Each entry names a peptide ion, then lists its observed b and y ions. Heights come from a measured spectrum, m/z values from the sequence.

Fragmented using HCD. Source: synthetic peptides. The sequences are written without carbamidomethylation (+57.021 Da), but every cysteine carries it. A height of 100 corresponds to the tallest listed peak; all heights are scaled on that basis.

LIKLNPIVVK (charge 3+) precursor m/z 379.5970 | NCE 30
(147.113,100) (y1)
(173.128,1) (y3^2)
(227.175,18) (b2)
(246.181,69) (y2)
(278.197,43) (y5^2)
(291.702,3) (b5^2)
(340.229,13) (b6^2)
(345.250,87) (y3)
(355.270,14) (b3)
(455.808,63) (y8^2)
(458.334,27) (y4)
(468.354,23) (b4)
(512.350,19) (y9^2)
(555.386,73) (y5)
(582.397,71) (b5)
(669.429,32) (y6)
(679.450,12) (b6)
(782.513,64) (y7)
(792.534,4) (b7)
(910.608,7) (y8)

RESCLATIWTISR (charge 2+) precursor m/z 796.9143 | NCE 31
(175.119,100) (y1)
(262.151,11) (y2)
(286.151,14) (b2)
(373.183,6) (b3)
(375.235,7) (y3)
(466.237,6) (b8^2)
(476.283,8) (y4)
(533.214,7) (b4)
(559.277,8) (b9^2)
(609.800,10) (b10^2)
(662.362,13) (y5)
(717.335,10) (b6)
(818.383,20) (b7)
(876.494,14) (y7)
(931.467,37) (b8)
(947.531,13) (y8)
(1060.615,10) (y9)
(1117.546,22) (b9)
(1218.594,16) (b10)
(1220.646,4) (y10)
(1307.678,22) (y11)
(1331.678,13) (b11)
(1418.710,23) (b12)
(1436.720,30) (y12)

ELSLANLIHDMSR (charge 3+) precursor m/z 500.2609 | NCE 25
(243.134,6) (b2)
(323.142,6) (y5^2)
(379.684,6) (y6^2)
(436.226,3) (y7^2)
(493.248,27) (y8^2)
(496.282,2) (b9^2)
(508.218,3) (y4)
(528.766,100) (y9^2)
(585.308,24) (y10^2)
(628.824,63) (y11^2)
(645.277,15) (y5)
(758.361,7) (y6)

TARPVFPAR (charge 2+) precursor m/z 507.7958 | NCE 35
(173.092,17) (b2)
(175.119,72) (y1)
(246.156,2) (y2)
(329.193,42) (b3)
(336.695,4) (b6^2)
(343.209,14) (y3)
(343.703,20) (y6^2)
(385.221,3) (b7^2)
(420.740,1) (b8^2)
(421.753,6) (y7^2)
(426.246,1) (b4)
(457.272,5) (y8^2)
(490.277,15) (y4)
(525.314,9) (b5)
(589.346,5) (y5)
(672.383,37) (b6)
(686.398,100) (y6)
(769.436,2) (b7)
(840.473,25) (b8)

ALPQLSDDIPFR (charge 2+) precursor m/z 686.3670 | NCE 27
(175.119,1) (y1)
(185.128,2) (b2)
(282.181,1) (b3)
(322.187,1) (y2)
(410.240,1) (b4)
(419.240,7) (y3)
(425.209,1) (y7^2)
(481.751,1) (y8^2)
(523.324,1) (b5)
(532.324,5) (y4)
(545.780,1) (y9^2)
(594.306,100) (y10^2)
(647.351,2) (y5)
(650.848,1) (y11^2)
(762.378,2) (y6)
(840.410,1) (b8)
(849.410,9) (y7)
(953.494,1) (b9)
(962.494,10) (y8)
(1090.553,2) (y9)
(1187.605,5) (y10)

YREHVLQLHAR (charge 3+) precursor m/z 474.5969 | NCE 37
(175.119,32) (y1)
(192.111,8) (y3^2)
(246.156,14) (y2)
(248.653,2) (y4^2)
(293.640,27) (b4^2)
(320.172,9) (b2)
(343.174,12) (b5^2)
(369.224,2) (y6^2)
(383.215,25) (y3)
(399.716,4) (b6^2)
(449.214,7) (b3)
(463.746,6) (b7^2)
(496.299,33) (y4)
(586.273,100) (b4)
(624.358,38) (y5)
(685.342,21) (b5)
(737.442,29) (y6)
(798.426,10) (b6)
(836.510,4) (y7)
(926.484,4) (b7)
(1039.568,2) (b8)

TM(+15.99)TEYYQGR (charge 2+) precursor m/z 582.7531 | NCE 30
(175.119,3) (y1)
(232.140,10) (y2)
(249.090,30) (b2)
(343.666,1) (y5^2)
(350.138,7) (b3)
(360.199,9) (y3)
(479.181,2) (b4)
(523.262,18) (y4)
(532.229,3) (y8^2)
(686.326,39) (y5)
(815.368,29) (y6)
(916.416,100) (y7)
(1063.451,1) (y8)

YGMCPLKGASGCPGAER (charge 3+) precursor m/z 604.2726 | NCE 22
(175.119,5) (y1)
(221.092,16) (b2)
(265.140,39) (y5^2)
(304.162,2) (y2)
(345.155,8) (y6^2)
(352.133,12) (b3)
(373.666,2) (y7^2)
(417.182,4) (y8^2)
(432.220,7) (y4)
(489.730,6) (b9^2)
(512.163,23) (b4)
(529.273,100) (y5)
(533.246,8) (b10^2)
(545.259,5) (y11^2)
(561.757,3) (b11^2)
(601.801,4) (y12^2)
(641.773,23) (b12^2)
(650.327,99) (y13^2)
(689.304,7) (y6)
(722.300,9) (b6)
(730.343,66) (y14^2)
(746.325,12) (y7)
(795.863,23) (y15^2)
(824.374,48) (y16^2)
(833.357,16) (y8)
(850.395,4) (b7)
(961.416,7) (y10)
(978.454,7) (b9)
(1065.486,3) (b10)
(1122.507,3) (b11)
(1282.538,10) (b12)

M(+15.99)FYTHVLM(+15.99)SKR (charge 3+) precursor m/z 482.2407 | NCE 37
(175.119,100) (y1)
(195.627,2) (y3^2)
(269.144,7) (y4^2)
(295.111,11) (b2)
(303.214,14) (y2)
(325.686,18) (y5^2)
(348.644,4) (b5^2)
(375.221,9) (y6^2)
(390.246,64) (y3)
(443.750,65) (y7^2)
(458.174,10) (b3)
(494.274,25) (y8^2)
(537.281,61) (y4)
(559.222,17) (b4)
(575.805,22) (y9^2)
(649.340,8) (y10^2)
(650.365,98) (y5)
(696.281,6) (b5)
(749.434,56) (y6)
(886.493,9) (y7)
(987.540,4) (y8)

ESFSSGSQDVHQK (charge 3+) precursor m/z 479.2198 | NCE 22
(147.113,1) (y1)
(217.082,4) (b2)
(256.153,1) (y4^2)
(275.171,3) (y2)
(313.666,1) (y5^2)
(364.150,1) (b3)
(377.696,2) (y6^2)
(412.230,2) (y3)
(421.212,5) (y7^2)
(449.723,46) (y8^2)
(493.239,72) (y9^2)
(511.299,2) (y4)
(536.755,100) (y10^2)
(610.289,30) (y11^2)
(626.326,3) (y5)
(653.805,6) (y12^2)
(754.384,2) (y6)
(898.438,1) (y8)

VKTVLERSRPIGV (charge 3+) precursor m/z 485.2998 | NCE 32
(118.086,1) (y1)
(175.108,1) (y2)
(228.171,4) (b2)
(288.192,1) (y3)
(329.218,1) (b3)
(385.245,1) (y4)
(392.743,2) (y7^2)
(457.264,1) (y8^2)
(513.806,3) (y9^2)
(541.346,1) (y5)
(563.341,9) (y10^2)
(583.854,1) (b10^2)
(613.864,100) (y11^2)
(628.378,3) (y6)
(668.907,3) (b12^2)
(670.413,1) (b6)
(677.912,29) (y12^2)
(784.479,1) (y7)

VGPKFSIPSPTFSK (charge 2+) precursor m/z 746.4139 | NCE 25
(147.113,6) (y1)
(157.097,1) (b2)
(234.145,17) (y2)
(254.150,3) (b3)
(381.213,12) (y3)
(382.245,14) (b4)
(457.261,1) (b9^2)
(482.261,2) (y4)
(505.787,1) (b10^2)
(529.313,21) (b5)
(556.311,3) (b11^2)
(579.314,22) (y5)
(616.345,11) (b6)
(619.843,3) (y11^2)
(629.845,1) (b12^2)
(666.346,5) (y6)
(668.369,63) (y12^2)
(673.361,3) (b13^2)
(696.880,41) (y13^2)
(729.429,59) (b7)
(763.398,100) (y7)
(826.482,2) (b8)
(876.483,11) (y8)
(913.514,14) (b9)
(963.515,36) (y9)
(1010.567,1) (b10)
(1110.583,37) (y10)
(1238.678,4) (y11)
(1258.683,8) (b12)
(1345.715,4) (b13)
(1392.752,1) (y13)

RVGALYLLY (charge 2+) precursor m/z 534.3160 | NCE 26
(182.081,31) (y1)
(249.163,1) (b5^2)
(295.165,22) (y2)
(330.695,6) (b6^2)
(384.235,1) (b4)
(387.237,24) (b7^2)
(408.249,1) (y3)
(443.779,5) (b8^2)
(497.319,5) (b5)
(571.313,1) (y4)
(660.383,36) (b6)
(773.467,100) (b7)
(886.551,49) (b8)